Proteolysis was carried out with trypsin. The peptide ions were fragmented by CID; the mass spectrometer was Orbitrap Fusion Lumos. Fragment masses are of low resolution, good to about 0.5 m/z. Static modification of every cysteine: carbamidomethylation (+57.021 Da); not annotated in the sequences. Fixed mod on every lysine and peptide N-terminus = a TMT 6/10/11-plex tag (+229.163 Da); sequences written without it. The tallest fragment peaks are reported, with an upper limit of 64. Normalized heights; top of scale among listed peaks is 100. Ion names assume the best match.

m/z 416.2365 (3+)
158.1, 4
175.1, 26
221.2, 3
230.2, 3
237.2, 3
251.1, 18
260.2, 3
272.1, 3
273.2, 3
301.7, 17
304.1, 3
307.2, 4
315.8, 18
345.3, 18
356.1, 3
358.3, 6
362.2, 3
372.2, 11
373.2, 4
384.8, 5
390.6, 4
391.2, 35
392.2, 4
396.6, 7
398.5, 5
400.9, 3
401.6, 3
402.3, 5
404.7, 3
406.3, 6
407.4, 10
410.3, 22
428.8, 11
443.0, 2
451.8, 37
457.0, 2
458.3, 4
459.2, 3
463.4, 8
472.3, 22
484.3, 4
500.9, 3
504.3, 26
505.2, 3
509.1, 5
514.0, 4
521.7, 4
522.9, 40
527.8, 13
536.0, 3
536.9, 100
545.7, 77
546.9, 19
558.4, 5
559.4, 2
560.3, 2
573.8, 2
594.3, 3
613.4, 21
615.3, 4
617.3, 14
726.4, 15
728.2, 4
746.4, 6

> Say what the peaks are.
175.1 y1 +R; 304.1 y2 +E; 391.2 y3 +S; 504.3 y4 +I; 617.3 y5 +L; 746.4 y6 +E; 451.8 y7++ +R; 301.7 y7+++; 345.3 b1 +D; 251.1 b2++ +R; 315.8 b3++ +E; 372.2 b4++ +L; 428.8 b5++ +I; 472.3 b6++ +S; 536.9 b7++ +E; 158.1 y1-NH3; 484.3 b2-NH3; 613.4 b3-NH3; 726.4 b4-NH3; 527.8 b7-H2O++; 410.3 precursor-H2O+++; 392.2 y3 isotope; 505.2 y4 isotope

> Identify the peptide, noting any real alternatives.
DRELISER [99%]

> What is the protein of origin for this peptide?
Hemopexin (HPX, P02790), residues 82 to 89.

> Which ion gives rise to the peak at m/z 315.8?
Peak m/z 315.8 -> b3++: the first 3 residues (DRE), charge 2+.

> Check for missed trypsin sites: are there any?
After R2; 1 in total.